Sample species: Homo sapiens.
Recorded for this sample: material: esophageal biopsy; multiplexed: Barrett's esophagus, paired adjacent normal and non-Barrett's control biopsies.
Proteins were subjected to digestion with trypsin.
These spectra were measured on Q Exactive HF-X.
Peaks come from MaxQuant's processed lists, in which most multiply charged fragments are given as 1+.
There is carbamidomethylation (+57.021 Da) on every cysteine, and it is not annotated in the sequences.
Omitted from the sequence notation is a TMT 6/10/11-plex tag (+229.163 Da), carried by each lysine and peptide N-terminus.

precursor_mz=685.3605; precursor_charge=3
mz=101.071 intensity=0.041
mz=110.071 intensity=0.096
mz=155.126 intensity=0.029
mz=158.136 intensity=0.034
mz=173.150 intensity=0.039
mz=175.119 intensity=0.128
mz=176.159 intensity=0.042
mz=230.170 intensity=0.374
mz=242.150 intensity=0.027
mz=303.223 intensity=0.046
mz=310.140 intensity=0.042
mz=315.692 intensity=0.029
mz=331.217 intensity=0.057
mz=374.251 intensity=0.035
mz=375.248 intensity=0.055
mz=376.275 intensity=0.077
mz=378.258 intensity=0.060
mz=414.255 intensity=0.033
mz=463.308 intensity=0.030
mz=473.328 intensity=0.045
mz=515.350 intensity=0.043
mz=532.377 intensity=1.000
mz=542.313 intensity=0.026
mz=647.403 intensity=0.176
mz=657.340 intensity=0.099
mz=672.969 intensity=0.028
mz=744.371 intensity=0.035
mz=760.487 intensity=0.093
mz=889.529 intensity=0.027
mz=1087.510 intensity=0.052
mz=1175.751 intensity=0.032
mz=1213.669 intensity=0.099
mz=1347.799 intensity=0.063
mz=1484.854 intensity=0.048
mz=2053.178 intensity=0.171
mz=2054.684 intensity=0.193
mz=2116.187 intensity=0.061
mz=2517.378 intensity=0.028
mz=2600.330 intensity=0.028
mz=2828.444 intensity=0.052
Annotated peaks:
- y1, 376.275
- y2, 473.328
- immonium H, 110.071
- tag ion, 230.170
Top candidate: MLYYGEEHELSPK
P(correct): 60%
Other candidates: TNSPDGRRSSSDTSK isolated at M+1, 20%; anything else, 20%